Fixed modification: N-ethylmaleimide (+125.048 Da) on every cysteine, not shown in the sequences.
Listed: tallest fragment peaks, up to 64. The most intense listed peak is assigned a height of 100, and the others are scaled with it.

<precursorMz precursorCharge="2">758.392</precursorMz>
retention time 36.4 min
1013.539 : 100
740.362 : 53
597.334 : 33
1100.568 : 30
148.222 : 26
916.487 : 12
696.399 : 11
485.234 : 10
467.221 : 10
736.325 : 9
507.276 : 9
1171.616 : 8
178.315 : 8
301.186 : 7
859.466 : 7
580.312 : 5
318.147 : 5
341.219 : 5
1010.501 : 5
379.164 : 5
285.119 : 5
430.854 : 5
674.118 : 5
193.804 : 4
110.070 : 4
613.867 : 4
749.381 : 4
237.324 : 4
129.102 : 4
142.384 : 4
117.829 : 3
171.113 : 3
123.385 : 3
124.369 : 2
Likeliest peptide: LGSSASPGYVPAQGPK
Chance of being right: 99%
Modifications: none
Elemental formula: C67H106N18O22
Theoretical neutral mass: 1514.7729 Da
Explained intensity: 59%
Source protein: Proteophosphoglycan ppg4 (FGENESH: predicted gene_10.116, A0A0K3CKF4)
Residues: 288-303
Neutral mass: 1514.769 Da
Residues whose order the peaks leave open: L1-G2, P11-Q13, G14-K16
Annotated peaks: {"129.102": "y1-H2O", "171.113": "b2", "301.186": "y3", "485.234": "b6-H2O", "507.276": "y10 2+", "580.312": "y6-NH3", "597.334": "y6", "696.399": "y7", "749.381": "parent-H2O 2+", "859.466": "y8", "916.487": "y9", "1013.539": "y10", "1100.568": "y11", "1171.616": "y12"}

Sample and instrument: The study covers Yarrowia lipolytica and Rhodotorula toruloides. Experimental condition: strain: IFO0880; material: cells; method: label-free data-dependent acquisition, Orbitrap Fusion Lumos. The protease here was trypsin. Peptides were fragmented with HCD.